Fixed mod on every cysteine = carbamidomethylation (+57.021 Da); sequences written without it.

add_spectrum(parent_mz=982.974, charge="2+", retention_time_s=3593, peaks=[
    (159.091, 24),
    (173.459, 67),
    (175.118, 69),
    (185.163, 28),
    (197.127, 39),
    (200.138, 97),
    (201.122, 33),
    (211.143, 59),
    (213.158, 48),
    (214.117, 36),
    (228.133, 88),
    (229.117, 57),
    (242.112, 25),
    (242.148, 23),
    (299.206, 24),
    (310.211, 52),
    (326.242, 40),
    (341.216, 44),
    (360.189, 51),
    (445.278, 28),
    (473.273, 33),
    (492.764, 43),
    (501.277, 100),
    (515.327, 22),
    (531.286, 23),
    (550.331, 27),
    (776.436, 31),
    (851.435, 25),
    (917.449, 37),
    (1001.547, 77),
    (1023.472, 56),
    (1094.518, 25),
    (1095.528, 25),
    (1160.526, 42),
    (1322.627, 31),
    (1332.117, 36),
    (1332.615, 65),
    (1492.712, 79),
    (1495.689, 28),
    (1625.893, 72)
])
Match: NILETSFHSEFEEINR, probability 0.90
Elemental formula: C86H129N23O30; Backbone bonds with an ion: 6 of 15; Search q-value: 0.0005
Peaks accounted for: y_1+ (175.12) | a_2+ (200.14) | b_2+ (228.13) | b_3+ (341.22) | y_4+ (531.29) | y_8+ (1023.47) | y_9+ (1160.53)

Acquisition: Conditions of this sample: organism: mouse gut microbiome with Escherichia coli spike-in; material: feces peptides spiked with E. coli peptides; treatment: 13C-labeled E. coli peptide spike-in; dose: 50 atom% 13C. Enzyme used for proteolysis: trypsin. How were the spectra acquired? On Orbitrap Fusion, using HCD.